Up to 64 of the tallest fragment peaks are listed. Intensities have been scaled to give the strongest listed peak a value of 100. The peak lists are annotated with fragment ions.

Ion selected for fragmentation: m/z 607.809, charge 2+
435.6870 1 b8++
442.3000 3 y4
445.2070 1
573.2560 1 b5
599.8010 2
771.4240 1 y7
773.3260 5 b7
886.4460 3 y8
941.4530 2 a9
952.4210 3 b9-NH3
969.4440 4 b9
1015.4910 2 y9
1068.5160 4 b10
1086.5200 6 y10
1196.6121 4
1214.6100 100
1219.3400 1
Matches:
* KAEDEAEPVVK: high, 99%
Theoretical neutral mass: 1213.6190 Da | Matched intensity: 25% | Backbone bonds with an ion: 9 of 10 | Protein: RRM domain-containing protein (PDIGIT_LOCUS4584, A0A9W4U8S1) | Location: 207-217 | Residues whose order the peaks leave open: A6-E7

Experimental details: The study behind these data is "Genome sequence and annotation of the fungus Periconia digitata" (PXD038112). The sample was taken from Periconia digitata. The sample: strain: Y3 (CNCM I-4278); material: mycelium. The proteins underwent trypsin digestion. The instrument in this experiment was timsTOF Pro.